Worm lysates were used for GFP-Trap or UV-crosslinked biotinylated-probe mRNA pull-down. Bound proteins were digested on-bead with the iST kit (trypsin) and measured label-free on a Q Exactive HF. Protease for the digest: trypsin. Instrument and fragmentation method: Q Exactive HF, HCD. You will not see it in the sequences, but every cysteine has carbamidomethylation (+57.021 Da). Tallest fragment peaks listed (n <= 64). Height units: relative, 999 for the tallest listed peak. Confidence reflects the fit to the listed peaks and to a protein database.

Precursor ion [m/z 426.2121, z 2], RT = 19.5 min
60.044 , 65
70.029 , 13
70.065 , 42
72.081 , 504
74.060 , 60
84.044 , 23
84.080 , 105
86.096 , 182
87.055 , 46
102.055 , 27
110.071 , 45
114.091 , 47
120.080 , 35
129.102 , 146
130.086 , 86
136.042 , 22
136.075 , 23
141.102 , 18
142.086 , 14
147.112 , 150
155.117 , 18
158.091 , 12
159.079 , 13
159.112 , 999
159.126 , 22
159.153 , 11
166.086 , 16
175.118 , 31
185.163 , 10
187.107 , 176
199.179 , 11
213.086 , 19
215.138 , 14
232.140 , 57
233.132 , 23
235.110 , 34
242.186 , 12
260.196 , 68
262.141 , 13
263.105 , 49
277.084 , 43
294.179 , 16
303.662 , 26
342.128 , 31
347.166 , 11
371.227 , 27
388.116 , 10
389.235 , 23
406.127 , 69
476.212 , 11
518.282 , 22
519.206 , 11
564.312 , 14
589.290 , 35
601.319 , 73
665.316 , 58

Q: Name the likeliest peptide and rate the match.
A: SVM[Oxidation]EELK (99%)

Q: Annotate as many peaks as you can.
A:
mz,ion
60.044,a1
72.081,Imm-V
84.044,Imm-E-H2O
84.080,Imm-K-NH3
86.096,Imm-L/I
102.055,Imm-E
129.102,y1-H2O
130.086,y1-NH3
147.112,y1
159.112,a2
187.107,b2
242.186,y2-H2O
260.196,y2
277.084,int M[Oxidation]E
371.227,y3-H2O
388.116,int M[Oxidation]EE-H2O
389.235,y3
406.127,int M[Oxidation]EE
518.282,y4
601.319,y5-CH4SO
665.316,y5

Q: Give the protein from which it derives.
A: Protein mago nashi homolog 2 (MAGOHB, Q96A72, Homo sapiens), residues 57 to 63; it is shared, with other genes numbering 1.

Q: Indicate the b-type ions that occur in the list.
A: b2.

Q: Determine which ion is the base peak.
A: At m/z 159.112 the ion is a2, which denotes the first 2 residues (SV), charge 1+, minus CO.

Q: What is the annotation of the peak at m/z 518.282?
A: m/z 518.282, ion y4, the last 4 residues (EELK), charge 1+.